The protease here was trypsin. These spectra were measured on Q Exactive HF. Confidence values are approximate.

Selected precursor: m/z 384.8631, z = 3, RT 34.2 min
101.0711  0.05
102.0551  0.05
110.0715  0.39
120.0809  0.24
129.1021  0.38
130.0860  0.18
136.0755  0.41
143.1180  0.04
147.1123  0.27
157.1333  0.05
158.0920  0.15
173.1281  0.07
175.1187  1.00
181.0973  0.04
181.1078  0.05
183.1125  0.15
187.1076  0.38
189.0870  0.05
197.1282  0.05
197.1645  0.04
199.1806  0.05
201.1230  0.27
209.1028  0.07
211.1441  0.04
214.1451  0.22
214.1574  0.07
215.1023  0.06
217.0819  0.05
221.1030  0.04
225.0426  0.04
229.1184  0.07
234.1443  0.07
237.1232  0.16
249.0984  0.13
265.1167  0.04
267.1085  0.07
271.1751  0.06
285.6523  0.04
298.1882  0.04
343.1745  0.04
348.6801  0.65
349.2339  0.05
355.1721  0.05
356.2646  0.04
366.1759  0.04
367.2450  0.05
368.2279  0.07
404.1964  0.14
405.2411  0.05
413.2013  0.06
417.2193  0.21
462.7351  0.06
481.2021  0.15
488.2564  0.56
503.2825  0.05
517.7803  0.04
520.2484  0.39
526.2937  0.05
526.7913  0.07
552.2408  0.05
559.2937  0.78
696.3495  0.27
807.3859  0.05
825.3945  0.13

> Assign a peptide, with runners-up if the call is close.
IDVEHAAGQGR (confidence 99%)

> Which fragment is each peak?
immonium Q at 101.0711, immonium E at 102.0551, immonium H at 110.0715, y1-NH3 at 158.0920, y1 at 175.1187, int HA-CO at 181.1078, int DV-CO at 187.1076, a2 at 201.1230, int HA at 209.1028, int DV at 215.1023, b2 at 229.1184, int EH-H2O at 249.0984, int EH at 267.1085, y3-NH3 at 343.1745, y7++ at 348.6801, int VEH at 366.1759, y8-H2O++ at 404.1964, y8++ at 413.2013, y4 at 417.2193, y9++ at 462.7351, int DVEH at 481.2021, y5 at 488.2564, y10++ at 520.2484, y6 at 559.2937, y7 at 696.3495, y8-H2O at 807.3859, y8 at 825.3945

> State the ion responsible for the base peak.
The ion observed at m/z 175.1187 is y1. It represents the last residue (R), charge 1+.

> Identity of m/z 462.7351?
The m/z 462.7351 peak is y9++, meaning the last 9 residues (VEHAAGQGR), charge 2+.

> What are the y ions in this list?
y1, y4, y5, y6, y7, y8, y9 and y10.

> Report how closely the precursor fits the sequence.
The computed m/z is 384.8634; the error is therefore -0.7 ppm.